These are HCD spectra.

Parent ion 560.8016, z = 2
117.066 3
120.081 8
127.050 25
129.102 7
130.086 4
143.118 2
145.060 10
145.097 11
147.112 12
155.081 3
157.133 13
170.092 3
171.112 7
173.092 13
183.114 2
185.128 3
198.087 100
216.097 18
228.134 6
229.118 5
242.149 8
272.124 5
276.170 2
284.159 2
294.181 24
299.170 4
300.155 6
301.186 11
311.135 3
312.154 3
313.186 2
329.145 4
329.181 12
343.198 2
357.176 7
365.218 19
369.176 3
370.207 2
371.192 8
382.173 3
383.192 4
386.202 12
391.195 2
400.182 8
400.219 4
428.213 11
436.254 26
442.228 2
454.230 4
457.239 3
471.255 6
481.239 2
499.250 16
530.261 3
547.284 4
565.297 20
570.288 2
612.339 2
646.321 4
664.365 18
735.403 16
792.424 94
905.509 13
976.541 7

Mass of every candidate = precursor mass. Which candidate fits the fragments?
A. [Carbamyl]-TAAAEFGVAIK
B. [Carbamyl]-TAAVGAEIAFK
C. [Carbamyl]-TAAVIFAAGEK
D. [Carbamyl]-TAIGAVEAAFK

Option D. Ion types: b and y; matched: 5 for A, 9 for B, 7 for C and 15 for D.

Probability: 0.99
Marked peaks: b2-H2O at 198.087; y8 at 792.424; y4 at 436.254; y2 at 294.181; y5 at 565.297; y3 at 365.218; y6 at 664.365; b2 at 216.097; y7 at 735.403; y9 at 905.509; internal AI-CO at 157.133; b3 at 329.181; y1 at 147.112; b4 at 386.202; a3 at 301.186; b1 at 145.060; internal AIG at 242.149; immonium F at 120.081; internal AVEA at 371.192; y1-H2O at 129.102; internal GAVE at 357.176; internal IG at 171.112; y10 at 976.541; internal GAV at 228.134; internal AVE at 300.155; internal VE at 229.118; internal EAA at 272.124; y1-NH3 at 130.086; y5-H2O at 547.284; a1 at 117.066; internal AI at 185.128; b5 at 457.239; internal IG-CO at 143.118; y2-H2O at 276.170; internal AIGA at 313.186